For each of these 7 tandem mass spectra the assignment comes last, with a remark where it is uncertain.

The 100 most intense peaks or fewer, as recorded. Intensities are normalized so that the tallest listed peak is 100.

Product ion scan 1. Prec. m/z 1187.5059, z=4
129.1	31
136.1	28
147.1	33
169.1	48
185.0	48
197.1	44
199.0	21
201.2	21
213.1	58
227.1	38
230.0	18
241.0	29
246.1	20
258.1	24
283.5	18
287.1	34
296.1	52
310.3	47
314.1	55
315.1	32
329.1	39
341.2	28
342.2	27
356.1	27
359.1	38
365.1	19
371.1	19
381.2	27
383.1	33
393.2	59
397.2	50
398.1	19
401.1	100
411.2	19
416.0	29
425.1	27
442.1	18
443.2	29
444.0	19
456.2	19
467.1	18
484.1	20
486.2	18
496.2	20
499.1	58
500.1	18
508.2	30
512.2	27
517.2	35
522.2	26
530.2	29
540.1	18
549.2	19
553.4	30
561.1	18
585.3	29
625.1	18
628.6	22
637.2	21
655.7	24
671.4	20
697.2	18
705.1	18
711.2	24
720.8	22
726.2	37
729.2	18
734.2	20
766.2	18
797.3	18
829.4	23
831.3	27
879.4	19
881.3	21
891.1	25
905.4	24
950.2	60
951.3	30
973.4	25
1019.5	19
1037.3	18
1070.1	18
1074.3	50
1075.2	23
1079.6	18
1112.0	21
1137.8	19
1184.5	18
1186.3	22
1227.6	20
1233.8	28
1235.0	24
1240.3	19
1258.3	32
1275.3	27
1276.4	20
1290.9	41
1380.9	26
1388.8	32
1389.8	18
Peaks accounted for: nothing assigned
Possible identities: not identified
Measured neutral mass: 4745.994 Da

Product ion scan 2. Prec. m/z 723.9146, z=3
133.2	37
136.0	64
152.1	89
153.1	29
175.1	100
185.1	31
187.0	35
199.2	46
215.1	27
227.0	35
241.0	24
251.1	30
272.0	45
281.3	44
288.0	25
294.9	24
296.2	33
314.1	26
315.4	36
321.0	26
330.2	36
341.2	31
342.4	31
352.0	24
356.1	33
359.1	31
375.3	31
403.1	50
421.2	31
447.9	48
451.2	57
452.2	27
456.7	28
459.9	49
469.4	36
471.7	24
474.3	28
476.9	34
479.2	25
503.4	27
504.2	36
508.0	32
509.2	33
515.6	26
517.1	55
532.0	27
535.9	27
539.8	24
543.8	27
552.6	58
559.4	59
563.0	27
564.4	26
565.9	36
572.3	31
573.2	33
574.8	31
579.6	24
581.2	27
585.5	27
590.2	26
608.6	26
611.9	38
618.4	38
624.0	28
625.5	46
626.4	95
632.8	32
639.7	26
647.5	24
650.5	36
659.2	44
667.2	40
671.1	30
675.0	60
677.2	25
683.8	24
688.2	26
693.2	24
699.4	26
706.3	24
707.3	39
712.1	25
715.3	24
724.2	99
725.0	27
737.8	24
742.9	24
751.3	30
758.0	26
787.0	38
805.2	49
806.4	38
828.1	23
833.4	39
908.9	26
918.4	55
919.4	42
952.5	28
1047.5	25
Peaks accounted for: nothing assigned
Possible identities: no confident match
Measured neutral mass: 2168.722 Da

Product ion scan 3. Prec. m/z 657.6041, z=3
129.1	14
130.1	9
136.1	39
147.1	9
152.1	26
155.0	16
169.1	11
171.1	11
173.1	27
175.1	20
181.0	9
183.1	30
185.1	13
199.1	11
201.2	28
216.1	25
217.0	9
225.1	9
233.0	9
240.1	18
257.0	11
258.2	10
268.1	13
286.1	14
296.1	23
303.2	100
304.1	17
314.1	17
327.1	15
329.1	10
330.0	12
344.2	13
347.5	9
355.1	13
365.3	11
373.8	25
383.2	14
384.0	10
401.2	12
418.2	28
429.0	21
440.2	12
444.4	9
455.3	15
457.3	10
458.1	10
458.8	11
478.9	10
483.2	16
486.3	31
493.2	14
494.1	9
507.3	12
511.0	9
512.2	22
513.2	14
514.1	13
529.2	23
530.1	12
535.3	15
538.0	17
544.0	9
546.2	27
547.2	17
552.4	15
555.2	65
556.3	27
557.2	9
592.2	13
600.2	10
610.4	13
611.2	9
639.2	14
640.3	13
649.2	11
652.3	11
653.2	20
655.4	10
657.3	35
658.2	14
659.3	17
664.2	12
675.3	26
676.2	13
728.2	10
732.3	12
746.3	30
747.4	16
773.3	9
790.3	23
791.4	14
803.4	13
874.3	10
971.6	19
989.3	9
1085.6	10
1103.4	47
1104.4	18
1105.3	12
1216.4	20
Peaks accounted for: 175.1 = y1; 303.2 = y2; 418.2 = y3; 546.2 = y4; 675.3 = y5; 790.3 = y6; 314.1 = b3; 401.2 = b4; 1103.4 = y9-H3PO4; 183.1 = b2-H2O; 296.1 = b3-H2O; 383.2 = b4-H2O; 512.2 = b5-NH3; 286.1 = a3 or y2-NH3; 529.2 = b5 or y4-NH3; 676.2 = y5 M+1; 791.4 = y6 M+1; 1104.4 = y9-H3PO4 M+1
Possible identities:
1. EALSQQLDS[+79.9663]EDEQDQR (confidence 98%)
Modified residues: phosphorylation on S9 | Monoisotopic mass: 1969.7902 Da | Error: +0.1 ppm | Explained intensity: 28% | Bonds covered: 8 of 15 | Source protein: ADP-ribosylation factor-like protein 13B (Arl13b, Q640N2) | Measured neutral mass: 1969.790 Da | Residues whose order the peaks leave open: E1-L3, Q5-E10

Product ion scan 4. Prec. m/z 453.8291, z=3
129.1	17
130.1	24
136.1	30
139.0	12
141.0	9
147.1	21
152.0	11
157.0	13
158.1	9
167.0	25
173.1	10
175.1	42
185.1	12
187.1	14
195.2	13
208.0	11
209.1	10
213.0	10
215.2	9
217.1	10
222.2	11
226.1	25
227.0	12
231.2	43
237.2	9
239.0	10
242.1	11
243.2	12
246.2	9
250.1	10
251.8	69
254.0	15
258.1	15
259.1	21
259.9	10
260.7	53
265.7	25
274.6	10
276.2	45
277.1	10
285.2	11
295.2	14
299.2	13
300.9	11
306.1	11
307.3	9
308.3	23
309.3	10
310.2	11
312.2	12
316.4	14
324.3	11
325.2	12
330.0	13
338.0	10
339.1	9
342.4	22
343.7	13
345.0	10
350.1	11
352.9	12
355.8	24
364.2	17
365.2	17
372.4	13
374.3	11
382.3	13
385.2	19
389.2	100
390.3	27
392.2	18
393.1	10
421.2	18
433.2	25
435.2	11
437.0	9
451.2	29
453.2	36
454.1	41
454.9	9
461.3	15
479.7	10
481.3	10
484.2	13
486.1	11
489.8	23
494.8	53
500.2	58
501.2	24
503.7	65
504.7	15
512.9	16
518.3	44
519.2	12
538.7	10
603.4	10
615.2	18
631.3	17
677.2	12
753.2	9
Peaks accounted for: 175.1 = y1; 276.2 = y2; 389.2 = y3; 518.3 = y4; 615.2 = y5; 308.3 = y5++; 435.2 = y7++; 486.1 = b7++; 390.3 = y3 M+1; 519.2 = y4 M+1
Possible identities:
1. S[+79.9663]S[+79.9663]RSS[+79.9663]PELTR (confidence 30%)
2. SS[+79.9663]RS[+79.9663]S[+79.9663]PELTR (confidence 30%)
3. S[+79.9663]SRS[+79.9663]S[+79.9663]PELTR (confidence 25%)
4. S[+79.9663]S[+79.9663]RS[+79.9663]SPELTR (confidence 15%)
Source protein: Serine/arginine repetitive matrix protein 2 (Srrm2, Q8BTI8) | Measured neutral mass: 1358.465 Da

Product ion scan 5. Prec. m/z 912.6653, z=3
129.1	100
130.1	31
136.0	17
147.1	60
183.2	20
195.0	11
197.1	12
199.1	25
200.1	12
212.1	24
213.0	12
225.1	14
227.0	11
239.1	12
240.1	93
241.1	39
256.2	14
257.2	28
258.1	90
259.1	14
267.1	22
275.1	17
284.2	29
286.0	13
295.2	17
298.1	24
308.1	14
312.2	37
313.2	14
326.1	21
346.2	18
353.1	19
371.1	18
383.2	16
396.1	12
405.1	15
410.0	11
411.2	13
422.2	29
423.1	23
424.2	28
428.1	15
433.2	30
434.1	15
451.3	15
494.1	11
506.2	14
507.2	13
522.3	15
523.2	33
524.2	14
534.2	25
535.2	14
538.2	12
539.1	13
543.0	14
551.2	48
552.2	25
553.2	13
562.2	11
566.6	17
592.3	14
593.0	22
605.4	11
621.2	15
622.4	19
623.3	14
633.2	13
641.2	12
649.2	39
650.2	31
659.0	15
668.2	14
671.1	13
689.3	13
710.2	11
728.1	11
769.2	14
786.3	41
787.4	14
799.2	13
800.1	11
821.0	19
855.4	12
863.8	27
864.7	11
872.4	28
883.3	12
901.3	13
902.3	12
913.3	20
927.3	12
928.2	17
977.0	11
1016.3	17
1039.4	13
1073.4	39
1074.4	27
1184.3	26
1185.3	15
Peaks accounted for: 147.1 = y1; 275.1 = y2; 346.2 = y3; 433.2 = y4; 562.2 = y5; 649.2 = y6; 786.3 = y7; 901.3 = y8; 1016.3 = y9; 1073.4 = y10; 659.0 = y12++; 258.1 = b2; 371.1 = b3; 538.2 = b4; 129.1 = y1-H2O; 883.3 = y8-H2O; 240.1 = b2-H2O; 353.1 = b3-H2O; 668.2 = b6-H3PO4; 787.4 = y7 M+1; 1074.4 = y10 M+1
Possible identities:
1. EQLS[+79.9663]EVEGS[+79.9663]GEDDQGDDHSESAQK (confidence 99%)
Modified residues: phosphorylation on S4 and phosphorylation on S9 | Monoisotopic mass: 2734.9757 Da | Error: -0.6 ppm | Explained intensity: 33% | Bonds covered: 14 of 23 | Source protein: Ubiquitin carboxyl-terminal hydrolase 4 (Usp4, P35123) | Measured neutral mass: 2734.974 Da | Residues whose order the peaks leave open: E1-Q2, E5-D12, D13-Q14

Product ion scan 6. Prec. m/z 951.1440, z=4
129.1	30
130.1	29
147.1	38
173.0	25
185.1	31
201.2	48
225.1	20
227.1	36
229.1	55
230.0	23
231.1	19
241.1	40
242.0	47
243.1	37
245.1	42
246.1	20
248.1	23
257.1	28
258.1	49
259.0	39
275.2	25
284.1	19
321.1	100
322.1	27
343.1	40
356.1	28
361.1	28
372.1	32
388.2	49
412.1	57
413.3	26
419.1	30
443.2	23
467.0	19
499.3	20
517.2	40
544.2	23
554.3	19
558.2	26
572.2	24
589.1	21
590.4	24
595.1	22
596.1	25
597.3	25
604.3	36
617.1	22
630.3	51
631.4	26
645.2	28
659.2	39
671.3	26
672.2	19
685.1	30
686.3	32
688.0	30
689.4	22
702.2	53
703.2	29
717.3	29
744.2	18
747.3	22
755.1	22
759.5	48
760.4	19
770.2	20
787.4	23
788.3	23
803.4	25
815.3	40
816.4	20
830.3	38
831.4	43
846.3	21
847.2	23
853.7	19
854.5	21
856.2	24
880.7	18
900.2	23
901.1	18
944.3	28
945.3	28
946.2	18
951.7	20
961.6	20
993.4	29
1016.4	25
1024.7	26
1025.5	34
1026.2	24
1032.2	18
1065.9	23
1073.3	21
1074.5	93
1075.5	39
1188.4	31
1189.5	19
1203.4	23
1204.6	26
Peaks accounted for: nothing assigned
Possible identities: none found
Measured neutral mass: 3800.547 Da

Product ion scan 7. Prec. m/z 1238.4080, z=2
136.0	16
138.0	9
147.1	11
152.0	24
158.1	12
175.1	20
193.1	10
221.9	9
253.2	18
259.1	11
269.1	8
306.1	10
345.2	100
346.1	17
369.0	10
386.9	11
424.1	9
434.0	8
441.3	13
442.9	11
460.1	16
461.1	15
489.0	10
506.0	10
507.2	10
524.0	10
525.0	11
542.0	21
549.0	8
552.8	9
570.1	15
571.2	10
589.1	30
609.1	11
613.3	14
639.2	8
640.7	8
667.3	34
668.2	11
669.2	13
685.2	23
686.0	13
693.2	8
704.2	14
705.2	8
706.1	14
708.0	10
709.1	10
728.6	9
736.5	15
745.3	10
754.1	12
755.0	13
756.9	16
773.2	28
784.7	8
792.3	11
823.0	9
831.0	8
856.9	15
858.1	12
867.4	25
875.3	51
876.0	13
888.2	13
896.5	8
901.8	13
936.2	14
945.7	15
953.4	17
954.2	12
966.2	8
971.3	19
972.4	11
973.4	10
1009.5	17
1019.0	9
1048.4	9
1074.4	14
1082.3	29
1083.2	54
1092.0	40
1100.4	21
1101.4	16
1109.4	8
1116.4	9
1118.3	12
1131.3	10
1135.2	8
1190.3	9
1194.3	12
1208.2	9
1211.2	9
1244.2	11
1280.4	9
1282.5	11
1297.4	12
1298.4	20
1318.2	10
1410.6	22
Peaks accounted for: 175.1 = y1; 345.2 = y3; 460.1 = y4; 589.1 = y5; 896.5 = y14++; 1116.4 = y18++; 570.1 = b5; 685.2 = b6; 158.1 = y1-NH3; 773.2 = y7-H3PO4; 667.3 = b6-H2O; 867.4 = b8-H3PO4; 668.2 = b6-H2O M+1; 686.0 = b6 M+1
Possible identities:
1. EDSTHDS[+79.9663]LSQES[+79.9663]ES[+79.9663]DEDGIR (confidence 70%)
2. EDSTHDSLS[+79.9663]QES[+79.9663]ES[+79.9663]DEDGIR (confidence 10%)
3. EDSTHDS[+79.9663]LS[+79.9663]QESES[+79.9663]DEDGIR (confidence 10%)
Source protein: RNA polymerase II-associated protein 3 (Rpap3, Q9D706) | Measured neutral mass: 2474.801 Da

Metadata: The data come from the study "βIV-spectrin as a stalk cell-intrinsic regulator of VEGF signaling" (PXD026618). Organism of origin: Mus musculus. For these measurements the instrument was Orbitrap Fusion Lumos. MS2 resolution: low (0.5 m/z tolerance).